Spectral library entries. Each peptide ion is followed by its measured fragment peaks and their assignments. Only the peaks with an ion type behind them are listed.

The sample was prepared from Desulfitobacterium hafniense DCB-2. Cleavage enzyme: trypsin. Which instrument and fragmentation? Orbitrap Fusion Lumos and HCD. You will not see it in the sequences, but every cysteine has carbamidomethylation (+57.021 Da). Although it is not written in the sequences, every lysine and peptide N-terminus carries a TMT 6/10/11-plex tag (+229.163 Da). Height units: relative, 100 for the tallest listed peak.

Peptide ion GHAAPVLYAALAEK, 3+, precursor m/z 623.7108
> 136.077=20 (immonium Y)
> 157.135=4 (AL-CO internal)
> 169.135=21 (PV-CO internal)
> 185.130=3 (AL internal)
> 197.130=11 (PV internal)
> 207.115=3 (YA-CO internal)
> 212.631=3 (b2++)
> 230.172=14 (whole tag)
> 235.110=6 (YA internal)
> 248.150=8 (b3++)
> 249.162=3 (LY-CO internal)
> 256.168=2 (AAL internal)
> 277.157=3 (LY internal)
> 283.669=31 (b4++)
> 287.194=2 (b1)
> 306.148=4 (YAA internal)
> 310.215=9 (PVL internal)
> 332.196=25 (b5++)
> 348.195=3 (LYA internal)
> 376.280=30 (y1)
> 381.730=78 (b6++)
> 396.260=3 (a2)
> 419.232=1 (LYAA internal)
> 424.255=12 (b2)
> 438.273=57 (b7++)
> 467.298=3 (a3)
> 473.280=2 (PVLY internal)
> 487.313=5 (y2-H2O)
> 495.293=20 (b3)
> 505.323=43 (y2)
> 519.806=21 (b8++)
> 538.335=7 (a4)
> 544.318=1 (PVLYA internal)
> 555.324=10 (b9++)
> 558.350=2 (y3-H2O)
> 566.330=100 (b4)
> 576.361=68 (y3)
> 590.843=1 (b10++)
> 663.384=3 (b5)
> 671.436=1 (y4-H2O)
> 689.446=29 (y4)
> 734.458=7 (a6)
> 760.484=27 (y5)
> 762.453=25 (b6)
> 831.521=15 (y6)
> 847.542=4 (a7)
> 875.538=26 (b7)
> 994.585=8 (y7)
> 1038.602=3 (b8)
> 1107.670=2 (y8)
> 1109.641=2 (b9)
> 1110.642=2 (b9 isotope)
> 1180.677=2 (b10)
> 1181.679=2 (b10 isotope)
Estimated probability: 99%

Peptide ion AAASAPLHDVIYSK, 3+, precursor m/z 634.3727
> 110.072=100 (immonium H)
> 136.077=2 (immonium Y)
> 187.109=3 (DV-CO internal)
> 215.104=2 (DV internal)
> 225.100=2 (HD-CO internal)
> 230.172=37 (whole tag)
> 251.152=3 (LH internal)
> 253.095=52 (HD internal)
> 273.215=6 (a1)
> 301.210=11 (b1)
> 344.253=2 (a2)
> 348.206=2 (PLH internal)
> 352.165=8 (HDV internal)
> 366.180=4 (LHD internal)
> 372.248=13 (b2)
> 376.279=22 (y1)
> 415.290=4 (a3)
> 443.286=22 (b3)
> 463.234=12 (PLHD internal)
> 463.312=35 (y2)
> 465.249=4 (LHDV internal)
> 474.781=7 (b8++)
> 502.323=7 (a4)
> 512.307=17 (b4-H2O)
> 530.319=50 (b4)
> 532.295=34 (b9++)
> 573.361=16 (a5)
> 583.345=17 (b5-H2O)
> 601.356=99 (b5)
> 626.377=45 (y3)
> 698.409=15 (b6)
> 739.461=28 (y4)
> 783.499=15 (a7)
> 811.494=46 (b7)
> 838.530=13 (y5)
> 953.558=15 (y6)
Estimated probability: 99%

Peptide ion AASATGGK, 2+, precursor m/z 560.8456
> 230.173=100 (whole tag)
> 273.216=10 (a1)
> 301.211=27 (b1)
> 344.254=5 (a2)
> 372.249=16 (b2)
> 376.280=16 (y1)
> 433.301=6 (y2)
> 459.282=16 (b3)
> 490.325=10 (y3)
> 502.326=5 (a4)
> 530.321=12 (b4)
> 551.843=8 (prec-H2O++)
> 591.375=17 (y4)
> 631.367=9 (b5)
> 662.413=10 (y5)
> 749.444=12 (y6)
> 820.482=18 (y7)
Estimated probability: 99%

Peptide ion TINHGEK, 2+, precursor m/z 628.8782
> 110.072=20 (immonium H)
> 230.172=100 (whole tag)
> 303.226=26 (a1)
> 331.221=56 (b1)
> 376.280=24 (y1)
> 444.307=23 (b2)
> 505.324=15 (y2)
> 558.351=25 (b3)
> 562.345=62 (y3)
> 619.876=14 (prec-H2O++)
> 667.415=21 (a4)
> 695.410=24 (b4)
> 699.406=36 (y4)
> 813.449=20 (y5)
> 881.479=18 (b6)
Estimated probability: 99%

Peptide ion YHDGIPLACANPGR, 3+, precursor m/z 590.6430
> 110.072=100 (immonium H)
> 136.077=8 (immonium Y)
> 158.094=5 (y1-NH3)
> 175.121=21 (y1)
> 183.151=41 (IP-CO internal)
> 211.146=21 (IP internal)
> 212.105=4 (NP internal)
> 230.172=76 (whole tag)
> 232.077=7 (AC internal)
> 253.096=5 (HD internal)
> 265.653=13 (b2++)
> 282.184=7 (PLA internal)
> 312.170=21 (y3-NH3)
> 323.167=43 (b3++)
> 329.197=16 (y3)
> 351.678=42 (b4++)
> 365.243=9 (a1)
> 393.238=21 (b1)
> 426.212=7 (y4-NH3)
> 443.241=8 (y4)
> 514.279=14 (y5)
> 530.297=11 (b2)
> 645.326=35 (b3)
> 674.310=26 (y6)
> 702.348=58 (b4)
> 745.348=49 (y7)
> 787.437=22 (a5)
> 815.433=24 (b5)
> 858.432=23 (y8)
> 955.486=42 (y9)
Estimated probability: 99%